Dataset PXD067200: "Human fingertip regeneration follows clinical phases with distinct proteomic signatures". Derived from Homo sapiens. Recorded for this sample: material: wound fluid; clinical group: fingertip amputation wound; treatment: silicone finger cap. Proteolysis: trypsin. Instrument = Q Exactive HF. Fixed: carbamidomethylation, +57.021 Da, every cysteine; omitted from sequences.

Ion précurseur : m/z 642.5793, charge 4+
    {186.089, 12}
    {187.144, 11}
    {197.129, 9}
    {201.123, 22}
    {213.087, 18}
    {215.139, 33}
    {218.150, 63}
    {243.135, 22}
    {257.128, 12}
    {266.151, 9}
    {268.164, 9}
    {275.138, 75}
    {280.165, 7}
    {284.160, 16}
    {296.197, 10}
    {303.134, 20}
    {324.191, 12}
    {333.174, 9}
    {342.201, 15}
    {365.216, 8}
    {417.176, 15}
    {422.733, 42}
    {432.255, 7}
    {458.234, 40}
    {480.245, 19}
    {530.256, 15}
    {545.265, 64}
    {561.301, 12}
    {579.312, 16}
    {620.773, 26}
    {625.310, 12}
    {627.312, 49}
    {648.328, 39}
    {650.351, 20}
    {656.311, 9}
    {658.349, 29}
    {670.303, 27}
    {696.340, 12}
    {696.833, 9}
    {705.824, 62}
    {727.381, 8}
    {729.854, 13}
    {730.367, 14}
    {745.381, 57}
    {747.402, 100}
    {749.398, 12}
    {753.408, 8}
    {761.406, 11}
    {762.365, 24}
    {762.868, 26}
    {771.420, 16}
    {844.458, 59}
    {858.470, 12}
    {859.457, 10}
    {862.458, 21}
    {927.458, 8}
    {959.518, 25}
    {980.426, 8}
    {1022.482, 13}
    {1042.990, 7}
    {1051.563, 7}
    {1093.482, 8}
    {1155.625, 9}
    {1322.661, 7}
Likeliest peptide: GDLSGHFEHLM(+15.99)VALVTPPAVFDAK
Reliability: 0.99
Modifications: oxidation on M11 | Calculated mass: 2566.2890 Da | Precursor error: -0.4 ppm | Share of listed intensity explained: 47% | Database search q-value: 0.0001 | Protein match: Annexin A3 (ANXA3, P12429) | Position in protein: 74-97 | Precursor neutral mass: 2566.288 Da | Order taken from the database: G1-L3, S4-H9, L10-M11, V15-T16, A23-K24
Annotation:
201.12: y2-NH3
218.15: y2
266.15: internal-PPA
268.16: internal-PAV
333.17: y3
365.22: internal-PPAV
422.73: y8++
480.25: y4
530.26: internal-PAVFD
561.30: y5-H2O
579.31: y5
620.77: b11++
627.31: internal-PPAVFD
650.35: y6
670.30: b12++
696.83: b13-H2O++
705.82: b13++
730.37: y7-NH3
747.40: y7
761.41: y21+++
762.37: b14++
762.87: b14++ 13C
844.46: y8
980.43: b9